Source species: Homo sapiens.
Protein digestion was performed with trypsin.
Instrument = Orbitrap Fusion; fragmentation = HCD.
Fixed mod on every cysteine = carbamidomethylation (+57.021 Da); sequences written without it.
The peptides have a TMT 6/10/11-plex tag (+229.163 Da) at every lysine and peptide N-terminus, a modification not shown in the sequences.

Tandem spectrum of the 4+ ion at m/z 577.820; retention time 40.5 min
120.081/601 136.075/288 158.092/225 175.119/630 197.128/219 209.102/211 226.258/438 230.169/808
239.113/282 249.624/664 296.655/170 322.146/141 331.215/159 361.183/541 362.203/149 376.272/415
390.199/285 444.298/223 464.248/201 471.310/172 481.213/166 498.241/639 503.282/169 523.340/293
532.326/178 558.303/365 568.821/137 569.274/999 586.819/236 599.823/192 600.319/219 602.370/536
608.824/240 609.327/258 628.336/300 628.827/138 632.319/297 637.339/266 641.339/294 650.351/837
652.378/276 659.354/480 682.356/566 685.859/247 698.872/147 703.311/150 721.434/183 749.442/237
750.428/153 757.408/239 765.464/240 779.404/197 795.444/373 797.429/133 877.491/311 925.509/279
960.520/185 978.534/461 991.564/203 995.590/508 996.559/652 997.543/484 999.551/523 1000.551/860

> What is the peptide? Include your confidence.
TITGFQTHTTPVLLAHGER (very strong)

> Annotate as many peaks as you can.
immonium F at 120.081 | y1-NH3 at 158.092 | y1 at 175.119 | internal-PV at 197.128 | internal-AH at 209.102 | intact tag at 230.169 | internal-TH at 239.113 | y4^2 at 249.624 | b1 at 331.215 | y3 at 361.183 | b2 at 444.298 | y4-NH3 at 481.213 | y4 at 498.241 | b8^2 at 558.303 | y5 at 569.274 | b9-H2O^2 at 599.823 | b9-NH3^2 at 600.319 | b4 at 602.370 | b9^2 at 608.824 | b9^2 13C at 609.327 | b10-H2O^2 at 650.351 | b10^2 at 659.354 | y6 at 682.356 | b11-H2O^2 at 698.872 | b5 at 749.442 | b12^2 at 757.408 | y7 at 795.444 | b6 at 877.491 | b7-H2O at 960.520 | b7 at 978.534 | y9 at 991.564

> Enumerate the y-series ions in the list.
y1, y3, y4, y5, y6, y7 and y9.

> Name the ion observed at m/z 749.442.
Peak at m/z 749.442, assigned b5: the first 5 residues (TITGF), charge 1+.